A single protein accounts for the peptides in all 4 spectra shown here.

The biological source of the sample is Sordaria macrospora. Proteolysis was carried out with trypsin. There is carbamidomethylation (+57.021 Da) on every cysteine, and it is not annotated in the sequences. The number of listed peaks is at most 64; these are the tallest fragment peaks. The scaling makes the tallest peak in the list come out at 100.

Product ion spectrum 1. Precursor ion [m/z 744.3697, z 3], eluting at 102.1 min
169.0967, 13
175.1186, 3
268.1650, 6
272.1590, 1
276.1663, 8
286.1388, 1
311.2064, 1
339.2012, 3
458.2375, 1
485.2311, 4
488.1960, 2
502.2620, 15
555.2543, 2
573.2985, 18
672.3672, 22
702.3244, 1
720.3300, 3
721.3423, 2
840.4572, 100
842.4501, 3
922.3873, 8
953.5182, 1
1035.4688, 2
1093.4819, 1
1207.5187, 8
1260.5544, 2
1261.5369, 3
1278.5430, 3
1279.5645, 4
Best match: TGLWDFSDLGDALPAVAPETR 0.99
Annotated peaks: 175.1186: y1 | 276.1663: y2 | 502.2620: y4 | 573.2985: y5 | 672.3672: y6 | 840.4572: y8 | 953.5182: y9 | 272.1590: b3 | 458.2375: b4 | 720.3300: b6 | 922.3873: b8 | 1035.4688: b9 | 1207.5187: b11 | 1278.5430: b12 | 485.2311: y4-NH3 | 555.2543: b5-H2O | 702.3244: b6-H2O | 1260.5544: b12-H2O | 169.0967: internal PA | 268.1650: internal PAV | 286.1388: internal DLG | 339.2012: internal PAVA

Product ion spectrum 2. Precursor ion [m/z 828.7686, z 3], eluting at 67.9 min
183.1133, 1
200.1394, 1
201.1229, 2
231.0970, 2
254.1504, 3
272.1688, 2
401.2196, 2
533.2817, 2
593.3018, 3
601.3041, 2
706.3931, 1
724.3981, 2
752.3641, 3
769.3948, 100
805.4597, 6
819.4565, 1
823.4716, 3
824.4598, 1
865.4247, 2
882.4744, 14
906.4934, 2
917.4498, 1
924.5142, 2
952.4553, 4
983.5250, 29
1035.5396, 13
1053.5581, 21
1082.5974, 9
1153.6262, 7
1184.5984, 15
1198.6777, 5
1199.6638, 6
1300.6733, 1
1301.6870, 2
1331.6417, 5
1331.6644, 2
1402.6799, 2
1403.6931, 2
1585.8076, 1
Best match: IVHTATTVTEMFAVTIPANSGAPR 0.99
Annotated peaks: 272.1688: y2 | 601.3041: y6 | 769.3948: y8 | 882.4744: y9 | 983.5250: y10 | 1082.5974: y11 | 1153.6262: y12 | 724.3981: b7 | 823.4716: b8 | 924.5142: b9 | 1053.5581: b10 | 1184.5984: b11 | 1331.6644: b12 | 752.3641: y8-NH3 | 533.2817: y11-NH3^2 | 706.3931: b7-H2O | 805.4597: b8-H2O | 906.4934: b9-H2O | 1035.5396: b10-H2O | 183.1133: internal TV-H2O | 201.1229: internal TV | 231.0970: internal TE

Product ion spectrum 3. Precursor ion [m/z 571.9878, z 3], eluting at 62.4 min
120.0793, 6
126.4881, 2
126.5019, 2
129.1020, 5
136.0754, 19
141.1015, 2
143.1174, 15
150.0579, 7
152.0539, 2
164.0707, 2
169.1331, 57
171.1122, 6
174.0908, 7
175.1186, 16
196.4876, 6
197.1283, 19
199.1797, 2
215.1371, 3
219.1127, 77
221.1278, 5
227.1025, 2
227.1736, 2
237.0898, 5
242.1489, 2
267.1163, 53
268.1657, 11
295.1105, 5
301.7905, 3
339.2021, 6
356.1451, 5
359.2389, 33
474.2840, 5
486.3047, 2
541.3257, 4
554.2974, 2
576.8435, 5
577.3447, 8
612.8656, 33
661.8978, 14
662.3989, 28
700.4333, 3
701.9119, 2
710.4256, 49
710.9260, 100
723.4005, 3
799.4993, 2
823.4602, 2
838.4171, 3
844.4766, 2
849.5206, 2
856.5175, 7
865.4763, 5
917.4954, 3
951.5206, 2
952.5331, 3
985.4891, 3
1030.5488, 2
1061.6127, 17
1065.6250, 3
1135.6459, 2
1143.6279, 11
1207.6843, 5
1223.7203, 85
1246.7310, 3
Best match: YMPVAALQLRPDLAR 0.99
Annotated peaks: 175.1186: y1 | 359.2389: y3 | 541.3257: y9^2 | 576.8435: y10^2 | 1223.7203: y11 | 661.8978: y12^2 | 710.4256: y13^2 | 295.1105: b2 | 1143.6279: b10 | 554.2974: y5-NH3 | 1135.6459: y10-NH3 | 701.9119: y13-NH3^2 | 267.1163: a2 | 242.1489: internal VAA | 268.1657: internal PVA | 339.2021: internal PVAA | 136.0754: immonium Y

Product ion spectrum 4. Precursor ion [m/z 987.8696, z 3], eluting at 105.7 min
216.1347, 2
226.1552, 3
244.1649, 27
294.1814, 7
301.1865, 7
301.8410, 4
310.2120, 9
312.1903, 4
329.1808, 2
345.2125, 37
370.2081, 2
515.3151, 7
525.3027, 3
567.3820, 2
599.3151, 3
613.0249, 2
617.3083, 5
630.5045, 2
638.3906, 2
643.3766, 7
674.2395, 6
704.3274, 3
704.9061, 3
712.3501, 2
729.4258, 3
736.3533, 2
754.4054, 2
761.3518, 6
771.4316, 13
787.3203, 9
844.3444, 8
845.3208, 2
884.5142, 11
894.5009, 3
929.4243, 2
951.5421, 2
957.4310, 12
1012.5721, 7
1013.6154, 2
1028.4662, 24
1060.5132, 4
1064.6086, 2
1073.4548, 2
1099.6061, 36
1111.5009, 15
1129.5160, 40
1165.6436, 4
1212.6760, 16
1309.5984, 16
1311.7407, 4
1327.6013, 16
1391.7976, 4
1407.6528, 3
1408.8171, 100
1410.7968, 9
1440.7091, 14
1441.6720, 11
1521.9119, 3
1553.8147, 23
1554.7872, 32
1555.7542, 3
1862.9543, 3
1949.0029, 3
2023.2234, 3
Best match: DEEYHLGLATPTLLPVISQLQQGITPK 0.99
Annotated peaks: 244.1649: y2 | 345.2125: y3 | 515.3151: y5 | 643.3766: y6 | 771.4316: y7 | 884.5142: y8 | 1012.5721: y9 | 1099.6061: y10 | 1212.6760: y11 | 1311.7407: y12 | 1408.8171: y13 | 704.9061: y13^2 | 1521.9119: y14 | 674.2395: b5 | 787.3203: b6 | 844.3444: b7 | 957.4310: b8 | 1028.4662: b9 | 1129.5160: b10 | 1327.6013: b12 | 1440.7091: b13 | 1862.9543: b17 | 226.1552: y2-H2O | 754.4054: y7-NH3 | 1391.7976: y13-NH3 | 1111.5009: b10-H2O | 1309.5984: b12-H2O | 294.1814: internal PTL-H2O | 310.2120: internal LPV | 312.1903: internal PTL | 329.1808: internal ISQ | 370.2081: internal QLQ | 525.3027: internal PVISQ

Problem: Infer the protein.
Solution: Pro-apoptotic serine protease NMA111 (SMACR_12614, A0A8S8ZTL7).

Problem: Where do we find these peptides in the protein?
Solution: YMPVAALQLRPDLAR (303-317), TGLWDFSDLGDALPAVAPETR (646-666), IVHTATTVTEMFAVTIPANSGAPR (799-822), DEEYHLGLATPTLLPVISQLQQGITPK (871-897).

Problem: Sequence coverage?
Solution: 87 of 1164 residues; coverage 7%.